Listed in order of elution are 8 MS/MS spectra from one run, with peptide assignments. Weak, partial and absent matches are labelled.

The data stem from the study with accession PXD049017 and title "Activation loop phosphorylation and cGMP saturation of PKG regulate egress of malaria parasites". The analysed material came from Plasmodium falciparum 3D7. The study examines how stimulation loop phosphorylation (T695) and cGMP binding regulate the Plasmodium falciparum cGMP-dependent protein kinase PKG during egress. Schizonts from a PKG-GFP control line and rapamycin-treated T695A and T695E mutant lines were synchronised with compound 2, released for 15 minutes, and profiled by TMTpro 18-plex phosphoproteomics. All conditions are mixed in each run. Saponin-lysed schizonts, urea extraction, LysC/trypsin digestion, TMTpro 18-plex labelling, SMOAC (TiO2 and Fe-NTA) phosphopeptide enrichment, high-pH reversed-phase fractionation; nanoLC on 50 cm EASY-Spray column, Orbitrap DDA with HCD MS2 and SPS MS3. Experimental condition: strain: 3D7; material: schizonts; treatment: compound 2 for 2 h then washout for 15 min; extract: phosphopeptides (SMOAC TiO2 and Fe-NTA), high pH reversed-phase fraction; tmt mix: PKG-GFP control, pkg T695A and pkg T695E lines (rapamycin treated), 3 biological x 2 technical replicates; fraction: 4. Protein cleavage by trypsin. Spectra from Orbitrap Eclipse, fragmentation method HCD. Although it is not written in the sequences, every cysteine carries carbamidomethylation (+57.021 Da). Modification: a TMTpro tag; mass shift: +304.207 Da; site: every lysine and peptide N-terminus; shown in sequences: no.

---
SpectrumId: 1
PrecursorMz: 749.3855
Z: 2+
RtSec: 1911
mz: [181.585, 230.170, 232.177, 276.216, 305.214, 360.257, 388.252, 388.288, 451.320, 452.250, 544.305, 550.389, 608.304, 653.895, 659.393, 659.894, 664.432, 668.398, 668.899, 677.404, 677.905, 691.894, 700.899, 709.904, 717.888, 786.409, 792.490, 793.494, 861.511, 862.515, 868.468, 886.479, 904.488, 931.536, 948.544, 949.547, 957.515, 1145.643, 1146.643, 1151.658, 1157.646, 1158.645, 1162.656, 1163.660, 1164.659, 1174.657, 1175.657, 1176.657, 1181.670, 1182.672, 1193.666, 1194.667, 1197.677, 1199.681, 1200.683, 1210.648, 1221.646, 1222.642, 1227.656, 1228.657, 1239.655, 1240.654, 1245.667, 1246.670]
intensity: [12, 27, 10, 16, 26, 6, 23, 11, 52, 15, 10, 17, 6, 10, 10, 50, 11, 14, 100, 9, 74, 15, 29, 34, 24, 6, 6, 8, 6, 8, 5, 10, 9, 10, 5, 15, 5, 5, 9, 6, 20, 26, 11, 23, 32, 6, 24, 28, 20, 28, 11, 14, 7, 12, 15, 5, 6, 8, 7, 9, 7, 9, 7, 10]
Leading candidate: M(ox)SS(ph)QNVK
How sure: 0.75
Alternative assignments: M(ox)S(ph)SQNVK 0.15
The fragments leave the site open.
Source protein: Uncharacterized protein (PF3D7_0411800, Q9U0H2)
Peak labels (first sequence):
| m/z | ion |
|---|---|
| 451.320 | y1 |
| 305.214 | intact tag |
| 550.389 | y2 |
| 452.250 | b1 |
| 664.432 | y3 |
| 608.304 | b3-H3PO4 |
| 861.511 | y5-H3PO4 |
| 792.490 | y4 |
| 948.544 | y6-H3PO4 |

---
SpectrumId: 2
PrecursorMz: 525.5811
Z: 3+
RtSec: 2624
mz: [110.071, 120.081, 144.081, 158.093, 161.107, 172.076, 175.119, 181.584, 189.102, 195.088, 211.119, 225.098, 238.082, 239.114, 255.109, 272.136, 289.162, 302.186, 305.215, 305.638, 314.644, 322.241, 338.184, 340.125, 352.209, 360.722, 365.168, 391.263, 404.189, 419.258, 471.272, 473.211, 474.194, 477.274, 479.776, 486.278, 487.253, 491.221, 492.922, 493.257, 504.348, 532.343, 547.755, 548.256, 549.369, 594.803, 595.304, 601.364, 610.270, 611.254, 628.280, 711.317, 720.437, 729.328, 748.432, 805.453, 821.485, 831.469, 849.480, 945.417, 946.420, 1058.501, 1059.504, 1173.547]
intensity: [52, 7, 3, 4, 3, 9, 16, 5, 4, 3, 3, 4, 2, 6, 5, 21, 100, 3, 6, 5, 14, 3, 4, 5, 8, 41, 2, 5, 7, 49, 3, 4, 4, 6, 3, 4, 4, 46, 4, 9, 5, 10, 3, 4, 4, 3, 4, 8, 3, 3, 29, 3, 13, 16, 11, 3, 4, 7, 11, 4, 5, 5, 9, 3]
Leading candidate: NIS(ph)FTHSDNR
How sure: 0.99
Mods: phosphorylation on S3 | Elemental formula: C57[13C]7H101N18[15N]2O24P | Explained intensity: 73% | Cleavages seen: 8 of 9 | Source protein: Chorein N-terminal domain-containing protein (PF3D7_0522400, C0H4F8) | Residues the ladder does not order: S3-F4
Peak labels:
| m/z | ion |
|---|---|
| 289.162 | y2 |
| 110.071 | imm H |
| 419.258 | b1 |
| 491.221 | y4 |
| 628.280 | y5 |
| 272.136 | y2-NH3 |
| 729.328 | y6 |
| 175.119 | y1 |
| 314.644 | y5++ |
| 849.480 | b5-H3PO4 |
| 748.432 | b4-H3PO4 |
| 532.343 | b2 |
| 601.364 | b3-H3PO4 |
| 120.081 | imm F |
| 404.189 | y3 |
| 239.114 | int(TH) |
| 305.215 | intact tag |
| 1058.501 | y9-H3PO4 |
| 340.125 | int(HSD) |
| 391.263 | a1 |
| 305.638 | y5-H2O++ |
| 504.348 | a2 |
| 225.098 | int(HS) |
| 492.922 | prec-H3PO4+++ |
| 158.093 | y1-NH3 |
| 474.194 | y4-NH3 |
| 945.417 | y8-H3PO4 |
| 473.211 | y4-H2O |
| 611.254 | y5-NH3 |
| 594.803 | b8-H3PO4++ |
| 711.317 | y6-H2O |
| 211.119 | int(TH-CO) |
| 610.270 | y5-H2O |
| 365.168 | y6++ |

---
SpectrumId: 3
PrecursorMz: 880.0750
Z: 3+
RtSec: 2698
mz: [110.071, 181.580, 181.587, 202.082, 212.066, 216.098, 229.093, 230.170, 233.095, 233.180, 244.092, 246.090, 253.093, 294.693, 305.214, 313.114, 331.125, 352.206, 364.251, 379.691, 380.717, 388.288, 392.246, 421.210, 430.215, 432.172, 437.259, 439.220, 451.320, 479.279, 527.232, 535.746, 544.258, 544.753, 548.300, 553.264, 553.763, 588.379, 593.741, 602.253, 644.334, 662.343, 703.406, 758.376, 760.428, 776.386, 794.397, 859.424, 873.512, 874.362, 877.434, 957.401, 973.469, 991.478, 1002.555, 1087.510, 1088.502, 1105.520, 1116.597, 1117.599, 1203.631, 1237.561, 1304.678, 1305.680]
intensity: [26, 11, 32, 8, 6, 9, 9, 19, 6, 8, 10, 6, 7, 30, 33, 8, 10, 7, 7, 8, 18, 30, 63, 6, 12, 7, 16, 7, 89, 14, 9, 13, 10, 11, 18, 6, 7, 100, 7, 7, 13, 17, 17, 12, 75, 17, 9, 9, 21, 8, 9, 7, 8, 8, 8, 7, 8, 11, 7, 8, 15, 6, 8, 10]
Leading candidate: SSS(ph)NNTNNMTSNEIGDHK
How sure: 0.95
Mods: phosphorylation on S3 | Elemental formula: C90[13C]14H171N28[15N]4O43PS | Explained intensity: 74% | Cleavages seen: 12 of 17 | Source protein: Nucleoside transporter 2 (PF3D7_0824400, Q8IB78) | Residues the ladder does not order: S3-N5, T6-M9
Peak labels:
| m/z | ion |
|---|---|
| 588.379 | y2 |
| 451.320 | y1 |
| 760.428 | y4 |
| 392.246 | b1 |
| 305.214 | intact tag |
| 294.693 | y2++ |
| 110.071 | imm H |
| 873.512 | y5 |
| 380.717 | y4++ |
| 548.300 | b3-H3PO4 |
| 776.386 | b5-H3PO4 |
| 703.406 | y3 |
| 662.343 | b4-H3PO4 |
| 437.259 | y5++ |
| 1203.631 | y8 |
| 479.279 | b2 |
| 644.334 | y9-NH3++ |
| 1105.520 | b8-H3PO4 |
| 331.125 | int(SNE) |
| 1305.680 | y9 isotope |
| 244.092 | int(NE) |
| 877.434 | b6-H3PO4 |
| 216.098 | int(NT) |
| 229.093 | int(NN) |
| 991.478 | b7-H3PO4 |
| 313.114 | int(SNE-H2O) |
| 1002.555 | y6 |
| 1304.678 | y9 |
| 1117.599 | y7 isotope |
| 202.082 | int(SN) |
| 874.362 | b5 |
| 364.251 | a1 |
| 432.172 | int(TSNE) |
| 352.206 | y3++ |
| 253.093 | int(DH) |
| 1116.597 | y7 |
| 957.401 | b6-H2O |
| 246.090 | int(NM) |
| 233.095 | int(MT) |

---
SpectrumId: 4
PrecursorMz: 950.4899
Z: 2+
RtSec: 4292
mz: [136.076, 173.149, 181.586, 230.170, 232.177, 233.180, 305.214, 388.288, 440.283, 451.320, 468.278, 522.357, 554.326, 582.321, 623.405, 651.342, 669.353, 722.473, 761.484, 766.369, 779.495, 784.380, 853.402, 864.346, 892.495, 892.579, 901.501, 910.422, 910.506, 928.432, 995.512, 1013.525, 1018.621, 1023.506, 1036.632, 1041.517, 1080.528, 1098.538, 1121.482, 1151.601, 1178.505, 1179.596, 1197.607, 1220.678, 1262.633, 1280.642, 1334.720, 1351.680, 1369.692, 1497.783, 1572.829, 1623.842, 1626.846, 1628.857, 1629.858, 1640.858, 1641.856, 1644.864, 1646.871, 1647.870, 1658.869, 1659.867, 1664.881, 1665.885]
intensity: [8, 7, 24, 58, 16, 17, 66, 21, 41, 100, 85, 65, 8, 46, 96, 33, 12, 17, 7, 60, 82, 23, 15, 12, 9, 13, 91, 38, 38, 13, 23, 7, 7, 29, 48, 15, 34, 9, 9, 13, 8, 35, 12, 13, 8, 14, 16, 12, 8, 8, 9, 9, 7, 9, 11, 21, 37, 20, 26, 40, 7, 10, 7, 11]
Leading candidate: YNSDS(ph)GIGVTAK
How sure: 0.80
Alternative assignments: YNS(ph)DSGIGVTAK 0.15
The fragments leave the site open.
Source protein: Rhoptry protein RHOP148 (PF3D7_1366400, A0A5K1K9G4)
Peak labels (first sequence):
| m/z | ion |
|---|---|
| 451.320 | y1 |
| 623.405 | y3 |
| 901.501 | prec-H3PO4++ |
| 468.278 | b1 |
| 779.495 | y5 |
| 305.214 | intact tag |
| 522.357 | y2 |
| 766.369 | b4-H2O |
| 582.321 | b2 |
| 440.283 | a1 |
| 910.422 | b6-H3PO4 |
| 1179.596 | b9-H3PO4 |
| 1080.528 | b8-H3PO4 |
| 651.342 | b3-H2O |
| 1023.506 | b7-H3PO4 |
| 784.380 | b4 |
| 722.473 | y4 |
| 1334.720 | y11-H3PO4 |
| 853.402 | b5-H3PO4 |
| 1280.642 | b10-H3PO4 |
| 892.579 | y6 |
| 1220.678 | y10-H3PO4 |
| 669.353 | b3 |
| 1351.680 | b11-H3PO4 |
| 1121.482 | b7 |
| 554.326 | a2 |
| 1178.505 | b8 |
| 136.076 | imm Y |
| 761.484 | y5-H2O |
| 1018.621 | y8-H3PO4 |

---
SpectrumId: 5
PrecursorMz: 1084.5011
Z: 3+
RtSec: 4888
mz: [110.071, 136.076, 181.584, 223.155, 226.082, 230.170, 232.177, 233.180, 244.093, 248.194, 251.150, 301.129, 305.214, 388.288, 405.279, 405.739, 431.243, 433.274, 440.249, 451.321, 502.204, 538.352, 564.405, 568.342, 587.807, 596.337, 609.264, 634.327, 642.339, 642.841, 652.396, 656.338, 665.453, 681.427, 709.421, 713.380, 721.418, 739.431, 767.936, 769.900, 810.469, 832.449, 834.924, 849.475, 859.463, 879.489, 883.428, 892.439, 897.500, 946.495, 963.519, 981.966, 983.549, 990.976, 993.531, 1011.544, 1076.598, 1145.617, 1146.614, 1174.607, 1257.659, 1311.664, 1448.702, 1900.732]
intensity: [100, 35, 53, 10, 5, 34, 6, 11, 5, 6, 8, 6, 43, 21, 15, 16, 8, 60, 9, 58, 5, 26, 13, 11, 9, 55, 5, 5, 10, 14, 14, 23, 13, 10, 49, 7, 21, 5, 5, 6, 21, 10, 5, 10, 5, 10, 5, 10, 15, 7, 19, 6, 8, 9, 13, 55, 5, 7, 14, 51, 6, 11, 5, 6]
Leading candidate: QYITSNYHINEDQS(ph)INQS(ph)NSK
How sure: 0.99
Mods: phosphorylation on S14 and phosphorylation on S18 | Elemental formula: C120[13C]14H211N33[15N]4O52P2 | Explained intensity: 71% | Cleavages seen: 12 of 20 | Source protein: Uncharacterized protein (PF3D7_1308400, C0H5A6) | Residues the ladder does not order: I9-N10, E11-S18
Peak labels:
| m/z | ion |
|---|---|
| 110.071 | imm H |
| 433.274 | b1 |
| 451.321 | y1 |
| 1011.544 | b6 |
| 596.337 | b2 |
| 1174.607 | b7 |
| 709.421 | b3 |
| 305.214 | intact tag |
| 136.076 | imm Y |
| 538.352 | y2 |
| 656.338 | b8++ |
| 721.418 | y4-H3PO4 |
| 810.469 | b4 |
| 963.519 | y6-H3PO4 |
| 405.279 | a1 |
| 897.500 | b5 |
| 652.396 | y3 |
| 1146.614 | a7 |
| 993.531 | b6-H2O |
| 568.342 | a2 |
| 1311.664 | b8 |
| 879.489 | b5-H2O |
| 681.427 | a3 |
| 223.155 | int(HI-CO) |
| 849.475 | y5-H3PO4 |
| 983.549 | a6 |
| 251.150 | int(HI) |
| 769.900 | b10++ |
| 301.129 | int(YH) |
| 502.204 | int(SNYH) |
| 1076.598 | y7-H3PO4 |
| 244.093 | int(NE) |
| 226.082 | int(NE-H2O) |
| 883.428 | b12-NH3++ |

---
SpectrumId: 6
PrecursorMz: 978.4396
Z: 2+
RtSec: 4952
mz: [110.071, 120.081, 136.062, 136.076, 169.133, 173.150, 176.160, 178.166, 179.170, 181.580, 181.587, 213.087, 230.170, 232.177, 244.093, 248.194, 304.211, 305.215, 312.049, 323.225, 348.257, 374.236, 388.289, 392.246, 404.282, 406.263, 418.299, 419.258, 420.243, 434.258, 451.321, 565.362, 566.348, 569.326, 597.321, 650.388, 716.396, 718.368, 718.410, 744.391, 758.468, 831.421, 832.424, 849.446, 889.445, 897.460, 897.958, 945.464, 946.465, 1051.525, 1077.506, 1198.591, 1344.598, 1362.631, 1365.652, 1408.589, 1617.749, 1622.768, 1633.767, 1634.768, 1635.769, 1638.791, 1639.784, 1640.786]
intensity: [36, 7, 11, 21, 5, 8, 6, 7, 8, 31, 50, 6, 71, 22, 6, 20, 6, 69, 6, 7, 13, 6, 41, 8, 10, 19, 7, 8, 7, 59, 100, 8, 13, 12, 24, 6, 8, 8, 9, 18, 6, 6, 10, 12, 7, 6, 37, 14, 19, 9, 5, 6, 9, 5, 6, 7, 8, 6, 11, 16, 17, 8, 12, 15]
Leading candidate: EYFSNM(ox)S(ph)MDK
How sure: 0.55
Alternative assignments: EYFSNMS(ph)M(ox)DK 0.45
The fragments leave the site open.
Source protein: HECT-type E3 ubiquitin transferase (PF3D7_0826100, Q8IB94)
Peak labels (first sequence):
| m/z | ion |
|---|---|
| 451.321 | y1 |
| 305.215 | intact tag |
| 434.258 | b1 |
| 597.321 | b2 |
| 136.076 | imm Y |
| 406.263 | a1 |
| 744.391 | b3 |
| 945.464 | b5 |
| 566.348 | y2 |
| 569.326 | a2 |
| 716.396 | a3 |
| 120.081 | imm F |
| 831.421 | b4 |

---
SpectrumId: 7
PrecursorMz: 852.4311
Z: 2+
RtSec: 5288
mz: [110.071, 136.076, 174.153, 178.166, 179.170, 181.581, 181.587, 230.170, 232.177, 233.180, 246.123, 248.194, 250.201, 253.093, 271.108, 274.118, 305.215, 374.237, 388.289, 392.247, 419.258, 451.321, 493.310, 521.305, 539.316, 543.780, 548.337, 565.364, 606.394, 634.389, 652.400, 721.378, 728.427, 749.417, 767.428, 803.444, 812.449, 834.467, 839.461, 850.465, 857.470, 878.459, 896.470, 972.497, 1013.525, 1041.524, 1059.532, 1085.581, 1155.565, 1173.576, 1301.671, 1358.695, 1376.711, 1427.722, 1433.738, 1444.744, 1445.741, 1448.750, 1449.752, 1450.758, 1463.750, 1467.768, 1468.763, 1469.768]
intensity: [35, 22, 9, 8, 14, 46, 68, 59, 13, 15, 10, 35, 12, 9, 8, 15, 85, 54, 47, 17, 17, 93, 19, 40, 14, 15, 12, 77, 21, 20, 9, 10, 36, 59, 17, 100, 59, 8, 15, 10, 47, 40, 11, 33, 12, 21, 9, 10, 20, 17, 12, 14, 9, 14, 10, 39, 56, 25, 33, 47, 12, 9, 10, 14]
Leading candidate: S(ph)FIDEYNK
How sure: 0.99
Mods: phosphorylation on S1 | Elemental formula: C62[13C]14H117N12[15N]4O25P | Explained intensity: 42% | Cleavages seen: 6 of 7 | Source protein: Uncharacterized protein (PF3D7_0212500, O96205) | Residues the ladder does not order: S1-F2
Peak labels:
| m/z | ion |
|---|---|
| 803.444 | prec-H3PO4++ |
| 451.321 | y1 |
| 305.215 | intact tag |
| 565.364 | y2 |
| 749.417 | b4-H3PO4 |
| 857.470 | y4 |
| 521.305 | b2-H3PO4 |
| 878.459 | b5-H3PO4 |
| 728.427 | y3 |
| 972.497 | y5 |
| 136.076 | imm Y |
| 1041.524 | b6-H3PO4 |
| 634.389 | b3-H3PO4 |
| 1155.565 | b7-H3PO4 |
| 839.461 | y4-H2O |
| 548.337 | y2-NH3 |
| 1085.581 | y6 |

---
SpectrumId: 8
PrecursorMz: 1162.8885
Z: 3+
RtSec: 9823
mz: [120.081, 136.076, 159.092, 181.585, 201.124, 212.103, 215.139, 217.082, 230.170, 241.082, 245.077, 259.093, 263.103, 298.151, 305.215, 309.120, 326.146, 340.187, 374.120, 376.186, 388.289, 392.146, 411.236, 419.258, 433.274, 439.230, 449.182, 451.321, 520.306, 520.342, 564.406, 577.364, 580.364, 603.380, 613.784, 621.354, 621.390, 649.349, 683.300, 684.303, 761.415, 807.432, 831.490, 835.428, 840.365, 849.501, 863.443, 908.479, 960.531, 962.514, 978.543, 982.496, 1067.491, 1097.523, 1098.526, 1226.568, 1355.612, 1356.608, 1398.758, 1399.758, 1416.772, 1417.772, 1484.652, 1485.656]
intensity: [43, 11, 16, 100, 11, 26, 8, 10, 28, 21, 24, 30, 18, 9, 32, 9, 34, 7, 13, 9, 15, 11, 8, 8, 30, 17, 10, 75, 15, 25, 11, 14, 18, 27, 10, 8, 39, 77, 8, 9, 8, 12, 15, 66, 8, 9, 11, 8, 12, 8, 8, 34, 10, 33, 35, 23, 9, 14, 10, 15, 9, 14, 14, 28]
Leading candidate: QSEWFDEEEIFDLPNNLEDITS(ph)K
How sure: 0.98
Mods: phosphorylation on S22 | Elemental formula: C140[13C]14H231N30[15N]4O55P | Explained intensity: 67% | Cleavages seen: 10 of 22 | Source protein: Rhoptry protein (PF3D7_1466900, Q8IKG8) | Residues the ladder does not order: I10-S22
Peak labels:
| m/z | ion |
|---|---|
| 649.349 | b3 |
| 451.321 | y1 |
| 835.428 | b4 |
| 120.081 | imm F |
| 621.390 | y3-H3PO4 |
| 1098.526 | b6 isotope |
| 326.146 | int(PNN) |
| 982.496 | b5 |
| 1097.523 | b6 |
| 305.215 | intact tag |
| 259.093 | int(EE) |
| 433.274 | b1 |
| 212.103 | int(PN) |
| 520.342 | y2-H3PO4 |
| 245.077 | int(DE) |
| 1226.568 | b7 |
| 241.082 | int(EE-H2O) |
| 263.103 | int(FD) |
| 439.230 | int(LPNN) |
| 159.092 | imm W |
| 520.306 | b2 |
| 1417.772 | y10-H3PO4 isotope |
| 1484.652 | b9 |
| 1356.608 | b8 isotope |
| 374.120 | int(DEE) |
| 807.432 | a4 |
| 392.146 | int(FDE) |
| 449.182 | int(WFD) |
| 217.082 | int(SE) |
| 1416.772 | y10-H3PO4 |
| 849.501 | y5-H3PO4 |
| 1355.612 | b8 |
| 376.186 | int(IFD) |
| 978.543 | y6-H3PO4 |
| 683.300 | int(PNNLED) |
| 215.139 | int(IT) |
| 621.354 | a3 |